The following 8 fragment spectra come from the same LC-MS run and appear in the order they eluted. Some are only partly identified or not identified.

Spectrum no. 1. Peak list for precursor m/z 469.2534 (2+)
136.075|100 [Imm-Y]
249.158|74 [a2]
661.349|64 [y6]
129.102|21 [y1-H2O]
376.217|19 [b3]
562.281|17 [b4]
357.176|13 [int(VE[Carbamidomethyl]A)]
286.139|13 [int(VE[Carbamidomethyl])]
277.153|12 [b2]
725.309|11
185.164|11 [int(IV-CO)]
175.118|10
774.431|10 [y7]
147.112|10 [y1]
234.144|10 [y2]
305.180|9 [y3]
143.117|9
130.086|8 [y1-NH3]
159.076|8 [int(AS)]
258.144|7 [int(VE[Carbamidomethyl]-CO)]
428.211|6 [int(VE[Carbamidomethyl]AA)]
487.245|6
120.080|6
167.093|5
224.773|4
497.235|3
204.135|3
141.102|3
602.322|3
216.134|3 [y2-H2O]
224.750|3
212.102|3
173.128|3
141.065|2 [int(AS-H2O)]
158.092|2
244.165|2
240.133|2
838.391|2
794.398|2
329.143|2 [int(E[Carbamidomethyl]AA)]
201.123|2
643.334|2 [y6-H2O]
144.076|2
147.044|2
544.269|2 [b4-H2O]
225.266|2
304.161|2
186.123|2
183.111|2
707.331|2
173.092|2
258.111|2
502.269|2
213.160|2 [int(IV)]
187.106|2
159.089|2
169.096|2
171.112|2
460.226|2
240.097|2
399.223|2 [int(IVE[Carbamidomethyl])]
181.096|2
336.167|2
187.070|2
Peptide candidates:
#1 YIVE[Carbamidomethyl]AASK (favoured)

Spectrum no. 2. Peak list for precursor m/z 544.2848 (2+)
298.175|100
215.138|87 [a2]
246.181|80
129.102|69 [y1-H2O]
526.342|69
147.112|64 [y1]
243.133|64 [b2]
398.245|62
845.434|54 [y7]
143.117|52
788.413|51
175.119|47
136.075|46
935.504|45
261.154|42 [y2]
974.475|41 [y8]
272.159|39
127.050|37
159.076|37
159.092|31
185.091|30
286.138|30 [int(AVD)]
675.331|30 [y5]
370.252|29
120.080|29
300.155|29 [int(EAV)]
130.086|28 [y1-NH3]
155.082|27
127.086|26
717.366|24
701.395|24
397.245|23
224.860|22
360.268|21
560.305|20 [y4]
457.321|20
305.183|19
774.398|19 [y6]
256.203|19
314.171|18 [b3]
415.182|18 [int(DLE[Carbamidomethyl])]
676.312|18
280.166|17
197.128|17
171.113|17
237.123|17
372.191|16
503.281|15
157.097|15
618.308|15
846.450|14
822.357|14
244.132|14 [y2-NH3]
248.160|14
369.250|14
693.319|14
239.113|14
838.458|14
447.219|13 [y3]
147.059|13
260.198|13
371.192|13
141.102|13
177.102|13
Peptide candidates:
#1 IEAVDLE[Carbamidomethyl]NK (uncertain)
#2 IEAVD[Carbamidomethyl]LENK (outside chance)

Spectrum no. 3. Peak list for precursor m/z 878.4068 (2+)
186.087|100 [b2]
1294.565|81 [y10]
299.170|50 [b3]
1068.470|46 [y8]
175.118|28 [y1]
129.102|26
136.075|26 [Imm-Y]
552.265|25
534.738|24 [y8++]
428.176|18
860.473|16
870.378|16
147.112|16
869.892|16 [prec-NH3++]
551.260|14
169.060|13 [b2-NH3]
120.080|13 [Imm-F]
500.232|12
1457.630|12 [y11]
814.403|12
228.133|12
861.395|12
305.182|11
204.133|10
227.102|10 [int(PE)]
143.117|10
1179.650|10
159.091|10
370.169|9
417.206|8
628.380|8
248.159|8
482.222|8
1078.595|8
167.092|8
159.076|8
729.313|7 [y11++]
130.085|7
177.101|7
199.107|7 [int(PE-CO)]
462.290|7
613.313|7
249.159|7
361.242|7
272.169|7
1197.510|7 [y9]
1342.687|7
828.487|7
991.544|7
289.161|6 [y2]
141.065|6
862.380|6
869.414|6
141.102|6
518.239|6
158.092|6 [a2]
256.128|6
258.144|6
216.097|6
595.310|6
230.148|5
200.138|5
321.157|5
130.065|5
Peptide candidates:
#1 GQIYPEPGFEYE[Carbamidomethyl]NR (outside chance)
#2 GQIYPEPGFE[Carbamidomethyl]YENR (outside chance)

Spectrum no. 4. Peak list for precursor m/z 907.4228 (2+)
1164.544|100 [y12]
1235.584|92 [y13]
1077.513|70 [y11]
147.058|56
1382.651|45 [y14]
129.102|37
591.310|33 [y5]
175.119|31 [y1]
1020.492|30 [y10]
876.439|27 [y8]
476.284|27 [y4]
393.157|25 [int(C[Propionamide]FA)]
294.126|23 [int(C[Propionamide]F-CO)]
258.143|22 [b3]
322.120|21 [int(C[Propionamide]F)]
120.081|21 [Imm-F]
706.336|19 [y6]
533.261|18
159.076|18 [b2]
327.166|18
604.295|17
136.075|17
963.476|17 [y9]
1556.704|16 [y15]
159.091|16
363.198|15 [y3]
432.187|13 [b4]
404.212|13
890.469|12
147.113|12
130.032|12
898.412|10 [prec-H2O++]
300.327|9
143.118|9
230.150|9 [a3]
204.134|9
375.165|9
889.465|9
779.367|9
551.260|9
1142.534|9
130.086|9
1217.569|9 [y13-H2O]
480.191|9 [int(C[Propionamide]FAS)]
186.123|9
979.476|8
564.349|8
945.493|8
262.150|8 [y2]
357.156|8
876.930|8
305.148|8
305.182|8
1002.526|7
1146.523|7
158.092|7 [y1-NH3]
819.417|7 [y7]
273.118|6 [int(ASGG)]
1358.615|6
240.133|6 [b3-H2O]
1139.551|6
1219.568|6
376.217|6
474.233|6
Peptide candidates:
#1 TGVC[Propionamide]FASGGSGIDDLTSR (probable)

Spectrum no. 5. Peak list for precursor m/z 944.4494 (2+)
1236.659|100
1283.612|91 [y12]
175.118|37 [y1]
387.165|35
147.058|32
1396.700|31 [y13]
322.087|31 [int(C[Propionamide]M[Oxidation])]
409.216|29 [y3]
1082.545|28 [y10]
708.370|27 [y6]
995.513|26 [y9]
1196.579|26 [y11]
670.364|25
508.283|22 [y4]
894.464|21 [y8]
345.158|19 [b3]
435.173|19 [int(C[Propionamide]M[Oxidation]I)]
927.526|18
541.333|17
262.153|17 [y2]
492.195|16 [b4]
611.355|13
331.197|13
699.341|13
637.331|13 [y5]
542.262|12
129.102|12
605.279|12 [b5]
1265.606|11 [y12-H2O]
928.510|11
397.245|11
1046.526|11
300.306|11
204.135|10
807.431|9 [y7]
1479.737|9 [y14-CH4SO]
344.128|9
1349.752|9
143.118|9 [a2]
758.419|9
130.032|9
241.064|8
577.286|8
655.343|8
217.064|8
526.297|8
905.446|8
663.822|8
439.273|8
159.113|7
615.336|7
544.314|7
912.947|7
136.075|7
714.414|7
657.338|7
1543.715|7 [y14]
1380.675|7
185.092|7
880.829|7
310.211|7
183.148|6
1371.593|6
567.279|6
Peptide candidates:
#1 AVC[Propionamide]M[Oxidation]ISNSTSVAEVFSR (favoured)

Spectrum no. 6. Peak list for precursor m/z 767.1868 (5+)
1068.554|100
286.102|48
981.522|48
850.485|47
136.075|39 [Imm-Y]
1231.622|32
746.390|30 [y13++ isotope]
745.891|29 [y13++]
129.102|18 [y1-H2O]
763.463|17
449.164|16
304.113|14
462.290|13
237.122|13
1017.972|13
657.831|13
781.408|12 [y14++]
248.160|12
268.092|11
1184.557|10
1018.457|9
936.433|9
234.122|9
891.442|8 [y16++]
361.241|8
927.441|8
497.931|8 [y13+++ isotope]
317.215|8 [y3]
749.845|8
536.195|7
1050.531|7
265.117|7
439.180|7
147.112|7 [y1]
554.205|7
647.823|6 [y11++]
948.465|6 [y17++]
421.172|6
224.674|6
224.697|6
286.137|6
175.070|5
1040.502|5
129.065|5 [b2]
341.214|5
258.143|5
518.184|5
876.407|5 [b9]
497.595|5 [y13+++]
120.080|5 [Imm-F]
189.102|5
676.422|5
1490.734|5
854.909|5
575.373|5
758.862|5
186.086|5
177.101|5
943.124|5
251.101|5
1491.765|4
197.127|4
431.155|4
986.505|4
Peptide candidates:
#1 GAANFTSQVIIMNHPGQIGNGYAPVLDC[Propionamide]HTSHIAVK (outside chance)

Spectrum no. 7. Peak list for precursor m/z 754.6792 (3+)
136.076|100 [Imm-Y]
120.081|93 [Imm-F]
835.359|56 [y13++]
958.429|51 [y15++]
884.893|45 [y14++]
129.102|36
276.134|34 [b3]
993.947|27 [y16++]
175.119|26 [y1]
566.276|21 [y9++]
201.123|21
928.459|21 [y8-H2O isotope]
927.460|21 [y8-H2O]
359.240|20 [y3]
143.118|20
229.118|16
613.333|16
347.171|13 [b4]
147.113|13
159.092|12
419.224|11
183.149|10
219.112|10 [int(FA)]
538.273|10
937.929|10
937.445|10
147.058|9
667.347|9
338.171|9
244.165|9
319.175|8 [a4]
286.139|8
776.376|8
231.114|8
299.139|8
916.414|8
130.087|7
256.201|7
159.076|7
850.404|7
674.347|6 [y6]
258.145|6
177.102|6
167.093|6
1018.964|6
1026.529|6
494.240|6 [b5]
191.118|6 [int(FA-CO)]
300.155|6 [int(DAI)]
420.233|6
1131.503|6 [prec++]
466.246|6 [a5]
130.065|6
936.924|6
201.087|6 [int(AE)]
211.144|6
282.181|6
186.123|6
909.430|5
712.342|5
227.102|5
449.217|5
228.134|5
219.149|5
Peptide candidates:
#1 AGFAFVYMEDE[Carbamidomethyl]RDAEDAIR (outside chance)
#2 AGFAFVYMEDERD[Carbamidomethyl]AEDAIR (outside chance)

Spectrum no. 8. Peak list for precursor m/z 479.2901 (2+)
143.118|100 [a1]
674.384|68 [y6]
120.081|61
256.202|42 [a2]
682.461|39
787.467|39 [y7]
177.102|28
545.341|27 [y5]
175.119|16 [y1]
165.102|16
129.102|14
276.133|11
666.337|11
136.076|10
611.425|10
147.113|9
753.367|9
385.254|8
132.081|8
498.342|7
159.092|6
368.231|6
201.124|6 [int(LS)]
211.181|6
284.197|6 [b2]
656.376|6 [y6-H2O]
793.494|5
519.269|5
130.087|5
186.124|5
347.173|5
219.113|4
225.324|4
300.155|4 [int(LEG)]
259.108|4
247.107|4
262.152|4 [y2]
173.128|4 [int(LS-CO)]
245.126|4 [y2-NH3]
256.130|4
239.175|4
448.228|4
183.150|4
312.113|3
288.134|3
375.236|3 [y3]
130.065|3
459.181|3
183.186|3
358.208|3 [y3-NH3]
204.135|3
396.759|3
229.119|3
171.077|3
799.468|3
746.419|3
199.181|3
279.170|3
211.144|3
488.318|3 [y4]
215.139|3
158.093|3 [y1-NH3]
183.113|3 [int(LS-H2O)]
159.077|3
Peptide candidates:
#1 [Carbamidomethyl]-ILEGLLSR (probable)

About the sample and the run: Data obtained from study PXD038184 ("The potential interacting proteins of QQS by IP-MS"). The sample analysed here came from Arabidopsis thaliana. The study looks for proteins that interact with QQS during Arabidopsis pollen development. Anther proteins from wild type and from plants overexpressing tagged QQS (35S:QQS-Flag or 35S:QQS-GFP) at flower stages 12-15 were immunoprecipitated with anti-Flag or GFP-Trap beads and analysed by mass spectrometry. The sample: material: anthers; time: flower stage 12-15; extract: immunoprecipitate. Enzyme used for proteolysis: trypsin. The instrument was LTQ, and the fragmentation method was HCD.